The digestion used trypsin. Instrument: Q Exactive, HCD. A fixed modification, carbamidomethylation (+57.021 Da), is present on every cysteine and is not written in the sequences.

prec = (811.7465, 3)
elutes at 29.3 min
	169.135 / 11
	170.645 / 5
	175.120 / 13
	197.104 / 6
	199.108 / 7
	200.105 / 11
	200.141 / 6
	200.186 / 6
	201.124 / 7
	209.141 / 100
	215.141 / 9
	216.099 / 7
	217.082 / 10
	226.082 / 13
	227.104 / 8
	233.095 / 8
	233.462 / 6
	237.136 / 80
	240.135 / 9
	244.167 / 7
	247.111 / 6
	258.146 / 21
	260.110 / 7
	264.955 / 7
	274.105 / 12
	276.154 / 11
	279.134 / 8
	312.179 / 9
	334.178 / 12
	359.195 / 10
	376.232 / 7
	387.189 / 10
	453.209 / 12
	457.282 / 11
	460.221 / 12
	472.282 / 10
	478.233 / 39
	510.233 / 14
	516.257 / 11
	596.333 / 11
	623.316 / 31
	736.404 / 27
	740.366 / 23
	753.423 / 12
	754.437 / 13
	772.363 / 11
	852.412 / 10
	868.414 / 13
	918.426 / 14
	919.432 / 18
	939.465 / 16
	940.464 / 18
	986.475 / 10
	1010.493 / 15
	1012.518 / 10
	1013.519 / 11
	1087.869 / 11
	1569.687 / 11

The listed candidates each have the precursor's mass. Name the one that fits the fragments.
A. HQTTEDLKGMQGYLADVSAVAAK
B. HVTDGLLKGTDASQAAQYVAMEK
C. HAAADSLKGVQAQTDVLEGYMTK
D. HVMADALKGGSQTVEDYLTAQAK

Result: B, HVTDGLLKGTDASQAAQYVAMEK.

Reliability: 99%
Annotation: [(200.105, "internal QA"), (201.124, "internal VT"), (209.141, "a2"), (216.099, "internal SQ"), (217.082, "internal TD"), (227.104, "b4++"), (237.136, "b2"), (258.146, "y2-H2O"), (274.105, "internal TDG"), (276.154, "y2"), (334.178, "internal YVA"), (387.189, "internal TDGL"), (453.209, "b4"), (460.221, "y4-H2O"), (478.233, "y4"), (510.233, "b5"), (623.316, "b6"), (736.404, "b7"), (740.366, "y6"), (868.414, "y7"), (939.465, "y8"), (940.464, "y8 isotope"), (1010.493, "y9")]